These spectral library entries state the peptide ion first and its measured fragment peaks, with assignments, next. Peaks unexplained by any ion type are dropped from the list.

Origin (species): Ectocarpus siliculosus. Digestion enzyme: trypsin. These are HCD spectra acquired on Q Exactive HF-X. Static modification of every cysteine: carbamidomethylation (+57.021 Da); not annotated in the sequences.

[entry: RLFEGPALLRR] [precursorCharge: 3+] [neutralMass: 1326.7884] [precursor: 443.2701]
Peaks
picco 102.056: 139 "Imm-E"
picco 112.088: 242 "Imm-R-NH3"
picco 120.081: 353 "Imm-F"
picco 157.109: 130 "y1-H2O"
picco 175.119: 872 "y1"
picco 253.167: 69 "b2-NH3"
picco 279.197: 72 "y4++"
picco 314.195: 71 "y2-NH3"
picco 331.221: 64 "y2"
picco 350.692: 65 "b6++"
picco 354.731: 160 "y6-NH3++"
picco 363.240: 126 "y6++"
picco 386.212: 72 "b7++"
picco 391.754: 853 "y7++"
picco 417.261: 186 "b3"
picco 427.277: 273 "y3-NH3"
picco 437.269: 103 "p-H2O+++"
picco 437.596: 999 "p-NH3+++"
picco 529.810: 345 "y9++"
picco 540.363: 275 "y4-NH3"
picco 546.305: 402 "b4"
picco 557.388: 75 "y4"
picco 575.327: 80 "a5"
picco 577.346: 287 "b10++"
picco 586.355: 631 "y10++"
picco 603.325: 796 "b5"
picco 611.402: 238 "y5-NH3"
picco 628.423: 77 "y5"
picco 743.420: 67 "a7"
picco 771.415: 273 "b7"
picco 884.498: 95 "b8"
$$$$
Confidence in the match: high, 99%

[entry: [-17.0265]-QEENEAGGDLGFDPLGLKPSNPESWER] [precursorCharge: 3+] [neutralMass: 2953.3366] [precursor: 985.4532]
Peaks
picco 226.082: 170 "internal-EN-H2O"
picco 241.082: 151 "b2"
picco 244.093: 349 "internal-EN"
picco 297.119: 43 "internal-NEA-H2O"
picco 315.130: 99 "internal-NEA"
picco 355.124: 79 "internal-EEN-H2O"
picco 370.124: 100 "b3"
picco 373.135: 92 "internal-EEN"
picco 381.250: 76 "internal-PLGL"
picco 456.172: 76 "a4"
picco 466.157: 70 "b4-H2O"
picco 467.143: 54 "b4-NH3"
picco 484.168: 232 "b4"
picco 509.345: 119 "internal-PLGLK"
picco 577.273: 96 "y4"
picco 595.199: 107 "b5-H2O"
picco 596.185: 102 "b5-NH3"
picco 613.210: 999 "b5"
picco 615.304: 161 "y10++"
picco 666.237: 58 "b6-H2O"
picco 667.221: 115 "b6-NH3"
picco 684.247: 157 "b6"
picco 700.357: 173 "y12++"
picco 741.268: 42 "b7"
picco 803.369: 190 "y6"
picco 805.421: 895 "y14++"
picco 862.933: 182 "y15++"
picco 896.285: 44 "b9-NH3"
picco 917.415: 44 "y7"
picco 936.467: 90 "y16++"
picco 964.981: 440 "y17++"
picco 1004.443: 48 "y8"
picco 1021.522: 329 "y18++"
picco 1079.035: 111 "y19++"
picco 1101.496: 936 "y9"
picco 1107.549: 220 "y20++"
picco 1127.057: 45 "y21-H2O++"
picco 1127.552: 74 "y21-NH3++"
picco 1136.064: 826 "y21++"
picco 1171.584: 514 "y22++"
picco 1229.593: 201 "y10"
picco 1236.106: 59 "y23++"
picco 1342.678: 51 "y11"
picco 1399.701: 120 "y12"
picco 1609.836: 243 "y14"
$$$$
Confidence in the match: high, 99%

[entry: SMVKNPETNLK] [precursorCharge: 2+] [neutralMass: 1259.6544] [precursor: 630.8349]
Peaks
picco 129.103: 999 "y1-H2O"
picco 130.087: 107 "y1-NH3"
picco 147.113: 236 "y1"
picco 191.085: 490 "a2"
picco 219.080: 945 "b2"
picco 228.171: 321 "internal-VK"
picco 243.146: 44 "internal-KN"
picco 260.197: 83 "y2"
picco 318.148: 164 "b3"
picco 342.213: 68 "internal-VKN"
picco 374.239: 80 "y3"
picco 442.195: 64 "internal-NPET"
picco 446.246: 52 "b4"
picco 463.753: 33 "y8-NH3++"
picco 472.264: 259 "y8++"
picco 475.287: 159 "y4"
picco 521.799: 145 "y9++"
picco 542.277: 84 "b5-H2O"
picco 543.263: 41 "b5-NH3"
picco 555.278: 71 "internal-PETNL"
picco 560.286: 262 "b5"
picco 604.329: 35 "y5"
picco 622.323: 101 "p-NH3++"
picco 683.371: 42 "y6-H2O"
picco 684.352: 44 "y6-NH3"
picco 701.383: 799 "y6"
picco 786.387: 39 "b7"
picco 797.419: 61 "y7-H2O"
picco 798.407: 80 "y7-NH3"
picco 815.427: 636 "y7"
picco 926.495: 38 "y8-NH3"
picco 943.521: 381 "y8"
picco 1001.474: 50 "b9"
picco 1025.556: 28 "y9-NH3"
picco 1042.594: 176 "y9"
$$$$
Confidence in the match: high, 99%

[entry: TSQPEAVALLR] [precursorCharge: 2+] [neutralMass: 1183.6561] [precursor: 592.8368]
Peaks
picco 84.045: 391 "Imm-E-H2O"
picco 86.097: 608 "Imm-L/I"
picco 101.072: 999 "Imm-Q"
picco 102.056: 312 "Imm-E"
picco 161.092: 112 "a2"
picco 171.077: 116 "b2-H2O"
picco 175.119: 237 "y1"
picco 189.088: 91 "b2"
picco 288.203: 85 "y2"
picco 299.136: 125 "b3-H2O"
picco 434.767: 210 "y8++"
picco 472.327: 161 "y4"
picco 489.791: 230 "y9-H2O++"
picco 571.394: 100 "y5"
picco 642.430: 143 "y6"
picco 771.480: 86 "y7"
picco 868.526: 941 "y8"
$$$$
Confidence in the match: high, 99%

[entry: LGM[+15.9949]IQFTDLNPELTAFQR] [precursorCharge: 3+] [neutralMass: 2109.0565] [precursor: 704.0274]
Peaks
picco 175.119: 296 "y1"
picco 199.108: 283 "internal-PE-CO"
picco 215.139: 139 "internal-LT"
picco 227.103: 381 "internal-PE"
picco 228.136: 83 "internal-LN"
picco 242.150: 116 "internal-IQ"
picco 249.123: 84 "internal-FT"
picco 318.150: 316 "b3"
picco 340.186: 90 "internal-PEL"
picco 403.240: 81 "a4"
picco 431.232: 138 "b4"
picco 450.245: 208 "y3"
picco 472.253: 184 "y8-H2O++"
picco 481.261: 425 "y8++"
picco 521.286: 371 "y4"
picco 559.289: 155 "b5"
picco 622.331: 677 "y5"
picco 689.327: 77 "b6-NH3"
picco 706.349: 83 "b6"
picco 735.418: 832 "y6"
picco 807.400: 80 "b7"
picco 846.437: 104 "y7-H2O"
picco 864.459: 324 "y7"
picco 904.438: 108 "b8-H2O"
picco 922.431: 219 "b8"
picco 943.490: 142 "y8-H2O"
picco 961.512: 999 "y8"
picco 1035.528: 82 "b9"
picco 1075.536: 118 "y9"
picco 1149.553: 105 "b10"
$$$$
Confidence in the match: high, 99%

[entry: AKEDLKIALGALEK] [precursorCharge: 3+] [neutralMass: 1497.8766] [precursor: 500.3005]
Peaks
picco 129.103: 999 "y1-H2O"
picco 130.087: 79 "y1-NH3"
picco 147.113: 106 "y1"
picco 183.113: 36 "b2-NH3"
picco 200.140: 94 "b2"
picco 258.145: 57 "y2-H2O"
picco 276.154: 61 "y2"
picco 313.187: 39 "internal-ALGA"
picco 389.240: 46 "y3"
picco 444.209: 58 "b4"
picco 517.299: 150 "y5"
picco 528.340: 44 "y10++"
picco 557.294: 64 "b5"
picco 630.383: 131 "y6"
picco 641.375: 46 "y12-H2O++"
picco 650.380: 68 "y12++"
picco 685.389: 94 "b6"
picco 701.420: 241 "y7"
picco 814.502: 116 "y8"
$$$$
Confidence in the match: high, 99%